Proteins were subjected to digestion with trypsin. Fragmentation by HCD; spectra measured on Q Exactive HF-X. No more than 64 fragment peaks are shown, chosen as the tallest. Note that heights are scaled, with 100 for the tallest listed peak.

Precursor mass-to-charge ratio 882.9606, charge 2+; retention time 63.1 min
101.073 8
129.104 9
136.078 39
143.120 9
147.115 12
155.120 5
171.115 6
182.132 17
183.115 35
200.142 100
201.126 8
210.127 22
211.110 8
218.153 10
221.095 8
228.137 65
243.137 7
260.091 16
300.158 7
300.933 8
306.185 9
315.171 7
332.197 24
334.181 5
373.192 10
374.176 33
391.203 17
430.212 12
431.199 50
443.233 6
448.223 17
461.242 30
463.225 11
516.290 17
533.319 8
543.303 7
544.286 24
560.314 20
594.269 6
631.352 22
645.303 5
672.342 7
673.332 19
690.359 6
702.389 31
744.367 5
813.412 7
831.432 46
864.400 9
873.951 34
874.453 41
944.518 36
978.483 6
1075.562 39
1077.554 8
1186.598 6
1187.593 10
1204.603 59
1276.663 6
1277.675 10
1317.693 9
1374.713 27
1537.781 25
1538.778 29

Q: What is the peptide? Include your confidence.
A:
- QVYGIEMIEAAVENAK - high, 99%

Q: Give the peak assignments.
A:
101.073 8 a(1)
129.104 9 y(1)-H2O
136.078 39 imm Y
143.120 9 internal GI-CO
147.115 12 y(1)
155.120 5 ?
171.115 6 internal GI
182.132 17 ?
183.115 35 ?
200.142 100 a(2)
201.126 8 y(2)-NH3
210.127 22 b(2)-H2O
211.110 8 b(2)-NH3
218.153 10 y(2)
221.095 8 internal YG
228.137 65 b(2)
243.137 7 internal IE
260.091 16 ?
300.158 7 internal GIE
300.933 8 ?
306.185 9 ?
315.171 7 y(3)-NH3
332.197 24 y(3)
334.181 5 internal YGI
373.192 10 b(3)-H2O
374.176 33 b(3)-NH3
391.203 17 b(3)
430.212 12 b(4)-H2O
431.199 50 b(4)-NH3
443.233 6 y(4)-H2O
448.223 17 b(4)
461.242 30 y(4)
463.225 11 internal YGIE
516.290 17 ?
533.319 8 ?
543.303 7 b(5)-H2O
544.286 24 b(5)-NH3
560.314 20 y(5)
594.269 6 ?
631.352 22 y(6)
645.303 5 ?
672.342 7 b(6)-H2O
673.332 19 b(6)-NH3
690.359 6 b(6)
702.389 31 y(7)
744.367 5 ?
813.412 7 ?
831.432 46 y(8)
864.400 9 ?
873.951 34 prec-H2O^2+
874.453 41 prec-H2O^2+ isotope
944.518 36 y(9)
978.483 6 ?
1075.562 39 y(10)
1077.554 8 ?
1186.598 6 y(11)-H2O
1187.593 10 b(11)-H2O
1204.603 59 y(11)
1276.663 6 ?
1277.675 10 ?
1317.693 9 y(12)
1374.713 27 y(13)
1537.781 25 y(14)
1538.778 29 y(14) isotope

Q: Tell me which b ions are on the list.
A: b2, b3, b4 and b6.